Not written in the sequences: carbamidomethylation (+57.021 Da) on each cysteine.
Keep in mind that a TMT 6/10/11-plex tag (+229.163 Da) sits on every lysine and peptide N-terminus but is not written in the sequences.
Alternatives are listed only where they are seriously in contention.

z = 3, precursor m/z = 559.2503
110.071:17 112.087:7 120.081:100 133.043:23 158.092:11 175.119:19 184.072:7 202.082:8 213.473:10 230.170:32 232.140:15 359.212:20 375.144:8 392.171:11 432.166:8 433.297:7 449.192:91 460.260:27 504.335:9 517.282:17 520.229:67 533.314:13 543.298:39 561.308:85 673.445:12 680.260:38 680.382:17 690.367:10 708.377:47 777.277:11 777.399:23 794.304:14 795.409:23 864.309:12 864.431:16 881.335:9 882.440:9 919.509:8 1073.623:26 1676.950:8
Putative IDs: {"ETTFSSNCAGCGR": 0.99}
Molecular formula: C63[13C]4H107N20[15N]O25S2; Theoretical neutral mass: 1674.7293 Da; Bond coverage: 12 of 12; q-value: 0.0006; Organism: Homo sapiens; Observed mass: 1674.729 Da; Order not shown by the fragments: none
Assignments:
175.119,y1
232.140,y2
392.171,y3
449.192,y4
520.229,y5
680.260,y6
794.304,y7
881.335,y8
359.212,b1
460.260,b2
561.308,b3
708.377,b4
795.409,b5
882.440,b6
158.092,y1-NH3
375.144,y3-NH3
432.166,y4-NH3
777.277,y7-NH3
864.309,y8-NH3
543.298,b3-H2O
690.367,b4-H2O
777.399,b5-H2O
864.431,b6-H2O
533.314,a3
680.382,a4
184.072,internal-SN-H2O
202.082,internal-SN
112.087,immonium R-NH3
120.081,immonium F
133.043,immonium C(cam)
230.170,cleaved tag

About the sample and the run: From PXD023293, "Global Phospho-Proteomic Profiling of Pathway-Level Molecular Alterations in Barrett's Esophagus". The biological material was derived from Homo sapiens. Digestion of the proteins employed trypsin. Measured on Q Exactive HF-X. These are deconvoluted peaks, so an ion of higher charge, the precursor included, can appear at its 1+ m/z.